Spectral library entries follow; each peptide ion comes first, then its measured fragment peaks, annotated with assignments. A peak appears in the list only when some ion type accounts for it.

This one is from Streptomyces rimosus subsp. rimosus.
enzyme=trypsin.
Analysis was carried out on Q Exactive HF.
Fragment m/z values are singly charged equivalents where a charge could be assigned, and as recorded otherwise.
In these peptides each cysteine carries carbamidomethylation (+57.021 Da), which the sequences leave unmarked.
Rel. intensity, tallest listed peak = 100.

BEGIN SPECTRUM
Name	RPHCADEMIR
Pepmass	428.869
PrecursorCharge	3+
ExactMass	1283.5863
m/e	rel. int.	annotation
102.056	7	Imm-E
104.053	10	Imm-M
110.072	72	Imm-H
112.087	11	Imm-R-NH3
133.043	48	Imm-C(cam)
158.093	11	y(1)-NH3
175.119	60	y(1)
187.109	30	b(3)-H2O++
254.162	100	b(2)
271.175	12	y(2)-NH3
288.205	13	y(2)
298.097	9	internal HC
347.104	6	internal CAD
373.210	30	b(3)-H2O
391.220	46	b(3)
419.243	30	y(3)
523.254	48	a(4)
530.276	15	y(4)-H2O
548.287	50	y(4)
551.251	42	b(4)
663.313	61	y(5)
734.350	49	y(6)
737.316	23	b(6)
894.382	36	y(7)
1031.438	17	y(8)
END SPECTRUM
Confidence: confident, 99%

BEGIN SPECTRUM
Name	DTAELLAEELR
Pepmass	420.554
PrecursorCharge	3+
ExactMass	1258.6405
m/e	rel. int.	annotation
102.056	24	Imm-E
158.093	17	y(1)-NH3
175.119	100	y(1)
189.088	12	a(2)
199.072	10	b(2)-H2O
217.082	9	b(2)
270.109	22	b(3)-H2O
271.177	7	y(2)-NH3
288.204	35	y(2)
314.173	11	internal AEL
399.153	8	b(4)-H2O
417.162	20	b(4)
417.245	24	y(3)
546.289	34	y(4)
617.327	54	y(5)
END SPECTRUM
Confidence: confident, 99%

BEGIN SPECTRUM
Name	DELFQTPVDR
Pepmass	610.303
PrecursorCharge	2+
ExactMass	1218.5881
m/e	rel. int.	annotation
86.097	100	Imm-L/I
101.072	16	Imm-Q
112.088	7	Imm-R-NH3
120.081	28	Imm-F
158.093	8	y(1)-NH3
175.119	61	y(1)
217.082	28	a(2)
245.077	78	b(2)
358.162	18	b(3)
486.269	29	y(4)
587.318	33	y(5)
697.363	10	y(6)-H2O
698.348	10	y(6)-NH3
715.375	37	y(6)
862.442	53	y(7)
END SPECTRUM
Confidence: confident, 99%